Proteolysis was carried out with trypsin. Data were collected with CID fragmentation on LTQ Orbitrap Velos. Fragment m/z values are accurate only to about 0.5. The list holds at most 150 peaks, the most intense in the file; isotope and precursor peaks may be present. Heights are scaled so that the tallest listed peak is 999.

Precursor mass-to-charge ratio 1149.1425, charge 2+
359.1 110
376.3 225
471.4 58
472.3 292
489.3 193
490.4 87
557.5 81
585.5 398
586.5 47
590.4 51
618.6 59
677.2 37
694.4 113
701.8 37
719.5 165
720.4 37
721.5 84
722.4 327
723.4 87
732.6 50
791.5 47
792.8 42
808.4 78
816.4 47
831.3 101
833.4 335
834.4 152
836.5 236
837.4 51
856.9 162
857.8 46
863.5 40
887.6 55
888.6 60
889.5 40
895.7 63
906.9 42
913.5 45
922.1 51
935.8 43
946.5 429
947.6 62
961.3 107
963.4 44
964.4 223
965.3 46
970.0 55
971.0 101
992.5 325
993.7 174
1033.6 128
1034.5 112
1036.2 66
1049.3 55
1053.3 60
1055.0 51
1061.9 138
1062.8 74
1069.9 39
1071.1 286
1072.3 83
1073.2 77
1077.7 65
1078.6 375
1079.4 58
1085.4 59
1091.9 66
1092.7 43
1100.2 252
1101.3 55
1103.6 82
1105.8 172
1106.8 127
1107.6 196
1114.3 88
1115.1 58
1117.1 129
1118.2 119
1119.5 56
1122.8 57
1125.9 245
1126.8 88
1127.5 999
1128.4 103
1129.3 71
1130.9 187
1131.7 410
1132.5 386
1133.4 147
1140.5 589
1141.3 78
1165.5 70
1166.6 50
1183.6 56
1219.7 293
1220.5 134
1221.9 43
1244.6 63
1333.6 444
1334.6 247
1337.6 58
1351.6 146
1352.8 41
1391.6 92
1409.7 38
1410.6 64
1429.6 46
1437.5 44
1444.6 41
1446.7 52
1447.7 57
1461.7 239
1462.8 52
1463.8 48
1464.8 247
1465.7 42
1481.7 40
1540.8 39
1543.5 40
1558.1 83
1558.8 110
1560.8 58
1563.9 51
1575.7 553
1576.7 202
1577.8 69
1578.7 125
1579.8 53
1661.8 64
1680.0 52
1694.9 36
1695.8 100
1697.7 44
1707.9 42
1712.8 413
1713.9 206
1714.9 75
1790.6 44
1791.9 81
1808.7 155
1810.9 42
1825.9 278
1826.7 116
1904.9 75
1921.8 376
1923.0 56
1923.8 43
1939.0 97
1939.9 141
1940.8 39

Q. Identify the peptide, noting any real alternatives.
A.
#1 (tmt)-ELLHNQNSWLNTELK(tmt) (confidence 99%)

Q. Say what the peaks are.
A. 376.3: y1 | 489.3: y2 | 719.5: y4 | 833.4: y5 | 946.5: y6 | 1219.7: y8 | 1333.6: y9 | 1461.7: y10 | 1575.7: y11 | 1712.8: y12 | 856.9: y12++ | 1825.9: y13 | 1939.0: y14 | 359.1: b1 | 585.5: b3 | 722.4: b4 | 836.5: b5 | 964.4: b6 | 1078.6: b7 | 1165.5: b8 | 1351.6: b9 | 1464.8: b10 | 1578.7: b11 | 1808.7: b13 | 1921.8: b14 | 816.4: y5-NH3 | 1444.6: y10-NH3 | 1558.8: y11-NH3 | 1694.9: y12-H2O | 1695.8: y12-NH3 | 1446.7: b10-H2O | 1447.7: b10-NH3 | 1560.8: b11-H2O | 1661.8: b12-H2O | 1791.9: b13-NH3 | 1904.9: b14-NH3 | 557.5: a3 | 694.4: a4 | 808.4: a5 | 472.3: b2 or y2-NH3 | 1140.5: precursor-H2O++ | 586.5: b3 iso1 | 720.4: y4 iso1 | 723.4: b4 iso1 | 834.4: y5 iso1 | 837.4: b5 iso1 | 965.3: b6 iso1 | 1166.6: b8 iso1 | 1220.5: y8 iso1 | 1352.8: b9 iso1 | 1462.8: y10 iso1 | 1465.7: b10 iso1 | 1576.7: y11 iso1 | 1579.8: b11 iso1 | 1713.9: y12 iso1 | 1826.7: y13 iso1 | 1939.9: y14 iso1

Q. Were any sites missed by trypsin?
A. Missed cleavages: none.